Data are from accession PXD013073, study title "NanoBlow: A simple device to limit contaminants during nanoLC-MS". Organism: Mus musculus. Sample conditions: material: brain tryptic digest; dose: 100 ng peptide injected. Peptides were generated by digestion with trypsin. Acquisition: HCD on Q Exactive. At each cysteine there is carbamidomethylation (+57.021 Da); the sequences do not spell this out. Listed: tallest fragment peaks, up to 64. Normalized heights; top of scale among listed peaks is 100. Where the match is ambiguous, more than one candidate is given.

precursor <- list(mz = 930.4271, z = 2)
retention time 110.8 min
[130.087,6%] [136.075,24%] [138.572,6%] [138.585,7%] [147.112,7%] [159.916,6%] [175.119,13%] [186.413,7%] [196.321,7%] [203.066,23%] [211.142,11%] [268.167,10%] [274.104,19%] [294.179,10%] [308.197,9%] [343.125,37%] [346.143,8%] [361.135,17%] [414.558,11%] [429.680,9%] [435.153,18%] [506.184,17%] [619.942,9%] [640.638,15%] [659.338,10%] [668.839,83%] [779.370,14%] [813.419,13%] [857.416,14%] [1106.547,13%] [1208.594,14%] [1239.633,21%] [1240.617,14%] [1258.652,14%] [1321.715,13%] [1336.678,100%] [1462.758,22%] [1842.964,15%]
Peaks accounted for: 147.112 [y(1) +K], 294.179 [y(2) +F], 1239.633 [y(9)], 1336.678 [y(10) +P], 668.839 [y(10)^2], 203.066 [b(2) +SD], 274.104 [b(3) +A], 361.135 [b(4) +S], 130.087 [y(1)-NH3], 343.125 [b(4)-H2O], 506.184 [b(5)-H2O], 211.142 [int. PI], 308.197 [int. PPI], 136.075 [Y immonium]
Best match: SDASYPPITDWFWFK
Certainty: fairly confident
Other contenders: n/a
Modified residues: none; Calculated monoisotopic mass: 1858.8566 Da; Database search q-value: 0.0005; Measured neutral mass: 1858.840 Da; Residues the ladder does not order: S1-D2, P7-W13